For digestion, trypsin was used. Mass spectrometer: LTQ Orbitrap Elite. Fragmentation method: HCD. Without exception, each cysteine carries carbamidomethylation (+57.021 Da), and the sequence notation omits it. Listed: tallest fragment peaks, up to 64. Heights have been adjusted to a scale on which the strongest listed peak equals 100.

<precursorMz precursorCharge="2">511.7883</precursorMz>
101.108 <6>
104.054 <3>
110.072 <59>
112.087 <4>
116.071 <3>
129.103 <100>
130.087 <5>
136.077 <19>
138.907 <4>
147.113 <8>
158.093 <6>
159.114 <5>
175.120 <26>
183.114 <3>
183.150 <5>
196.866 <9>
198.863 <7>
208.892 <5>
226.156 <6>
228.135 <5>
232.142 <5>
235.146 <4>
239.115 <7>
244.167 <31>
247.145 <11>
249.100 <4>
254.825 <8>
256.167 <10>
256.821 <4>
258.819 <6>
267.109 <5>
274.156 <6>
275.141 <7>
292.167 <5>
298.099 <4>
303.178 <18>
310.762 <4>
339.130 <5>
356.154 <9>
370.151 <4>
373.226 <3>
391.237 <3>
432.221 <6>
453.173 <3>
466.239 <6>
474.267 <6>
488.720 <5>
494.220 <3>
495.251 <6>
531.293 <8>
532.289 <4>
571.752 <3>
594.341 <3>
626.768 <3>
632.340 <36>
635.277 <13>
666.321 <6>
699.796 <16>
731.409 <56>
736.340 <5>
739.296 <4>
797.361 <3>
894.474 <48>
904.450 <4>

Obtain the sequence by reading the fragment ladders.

The neutral mass calculated from the precursor m/z 511.7883 and charge 2+ is 1021.562 Da.

The y ladder begins at 19.018 (water plus a proton) and is read from the C-terminus:
y1 175.120: +156.102 = R
y2 303.178: +128.058 = Q
y3 432.221: +129.043 = E
y4 531.293: +99.072 = V
y5 632.340: +101.047 = T
y6 731.409: +99.069 = V
y7 894.474: +163.065 = Y
Last y ion to MH+: 128.10 = K

In the b series, reading runs from the N-terminus and begins at a proton (1.007):
b2 292.167: +291.160 = a gap, perhaps K + Y
b3 391.237: +99.070 = V

It matches KYVTVEQR, which is 1021.556 Da by calculation.

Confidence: 0.99
Identified fragments: 175.120 is y1 | 303.178 is y2 | 432.221 is y3 | 531.293 is y4 | 632.340 is y5 | 731.409 is y6 | 894.474 is y7 | 292.167 is b2 | 391.237 is b3 | 158.093 is y1-NH3 | 274.156 is b2-H2O | 275.141 is b2-NH3 | 373.226 is b3-H2O | 101.108 is a1 | 112.087 is immonium R-NH3 | 136.077 is immonium Y